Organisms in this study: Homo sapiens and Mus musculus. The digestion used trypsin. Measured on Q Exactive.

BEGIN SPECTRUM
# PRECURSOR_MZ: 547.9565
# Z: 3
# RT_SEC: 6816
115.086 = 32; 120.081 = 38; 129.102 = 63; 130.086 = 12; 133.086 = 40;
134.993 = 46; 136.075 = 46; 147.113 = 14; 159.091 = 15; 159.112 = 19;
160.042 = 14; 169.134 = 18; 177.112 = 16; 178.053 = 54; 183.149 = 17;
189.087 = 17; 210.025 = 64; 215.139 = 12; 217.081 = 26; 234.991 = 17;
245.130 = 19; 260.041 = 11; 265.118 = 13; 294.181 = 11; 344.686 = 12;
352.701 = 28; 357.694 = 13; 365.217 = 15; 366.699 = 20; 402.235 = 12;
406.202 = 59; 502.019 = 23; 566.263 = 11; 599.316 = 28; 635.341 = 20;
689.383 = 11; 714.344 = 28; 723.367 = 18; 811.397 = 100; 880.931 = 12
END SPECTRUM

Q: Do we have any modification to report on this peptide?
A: No, nothing to report.

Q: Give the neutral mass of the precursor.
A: First m/z − 1.00728, then × 3: 1640.848 Da.

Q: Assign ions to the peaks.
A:
mz,ion
147.113,y1+
365.217,y3+
599.316,y5+
714.344,y6+
811.397,y7+
406.202,y7++
635.341,b5+
366.699,b6++
129.102,y1-H2O+
130.086,y1-NH3+
357.694,b6-H2O++
265.118,a2+
294.181,internal PVP
120.081,Imm-F
136.075,Imm-Y

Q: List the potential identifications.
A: YEKLTPVPDSFFAK - 99%

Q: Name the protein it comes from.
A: Pre-mRNA-processing factor 6 (PRPF6, O94906, Homo sapiens), residues 176 to 189; it is shared, with other genes numbering 1.

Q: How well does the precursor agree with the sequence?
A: From the calculated m/z, 547.9556, an error of +1.6 ppm follows.

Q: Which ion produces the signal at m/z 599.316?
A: Assignment for m/z 599.316: y5+, i.e. the last 5 residues (SFFAK), charge 1+.

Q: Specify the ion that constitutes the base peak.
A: The ion y7+ gives the peak at m/z 811.397; it corresponds to the last 7 residues (PDSFFAK), charge 1+.